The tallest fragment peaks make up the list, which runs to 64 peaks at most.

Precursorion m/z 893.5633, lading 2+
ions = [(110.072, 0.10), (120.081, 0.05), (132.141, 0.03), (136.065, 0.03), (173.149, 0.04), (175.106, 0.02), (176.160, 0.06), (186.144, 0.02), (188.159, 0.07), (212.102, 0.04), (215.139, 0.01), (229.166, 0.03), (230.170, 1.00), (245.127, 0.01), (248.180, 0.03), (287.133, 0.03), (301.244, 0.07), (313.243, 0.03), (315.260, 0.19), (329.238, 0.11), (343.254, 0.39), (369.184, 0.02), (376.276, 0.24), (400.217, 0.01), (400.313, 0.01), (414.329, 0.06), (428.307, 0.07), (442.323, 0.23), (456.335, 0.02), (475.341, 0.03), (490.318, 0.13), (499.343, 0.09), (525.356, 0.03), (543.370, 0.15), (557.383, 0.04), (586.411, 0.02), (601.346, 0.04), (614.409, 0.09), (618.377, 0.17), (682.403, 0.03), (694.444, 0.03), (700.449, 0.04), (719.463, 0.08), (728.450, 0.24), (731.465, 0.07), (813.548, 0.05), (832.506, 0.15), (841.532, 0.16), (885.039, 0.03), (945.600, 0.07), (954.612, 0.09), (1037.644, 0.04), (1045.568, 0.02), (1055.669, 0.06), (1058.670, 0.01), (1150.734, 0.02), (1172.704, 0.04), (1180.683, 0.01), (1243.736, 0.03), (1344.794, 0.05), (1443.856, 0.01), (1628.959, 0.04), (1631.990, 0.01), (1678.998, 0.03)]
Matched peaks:
215.14,IT internal
230.17,intact tag
287.13,TAN internal
315.26,a1+
343.25,b1+
376.28,y1+
400.22,TANL internal
414.33,a2+
442.32,b2+
490.32,y2+
525.36,b3-H2O+
543.37,b3+
586.41,a4+
601.35,y3-NH3+
614.41,b4+
618.38,y3+
728.45,b5+
731.47,y4+
832.51,y5+
841.53,b6+
885.04,prec-NH3++
945.60,y6+
954.61,b7+
1037.64,b8-H2O+
1055.67,b8+
1058.67,y7+
1150.73,b9-H2O+
1172.70,y8+
1243.74,y9+
1344.79,y10+
1443.86,y11+
Ranking:
  [+229.1629]-LVTANLITIQNK[+229.1629] (0.99)
Intensity explained: 74% | Bond coverage: 11 of 11 | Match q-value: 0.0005

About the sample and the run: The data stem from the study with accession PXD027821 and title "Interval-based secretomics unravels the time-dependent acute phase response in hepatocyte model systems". The sample derives from Homo sapiens. Recorded for this sample: material: secretome (cell culture supernatant). Protease for the digest: trypsin. The instrument was Q Exactive.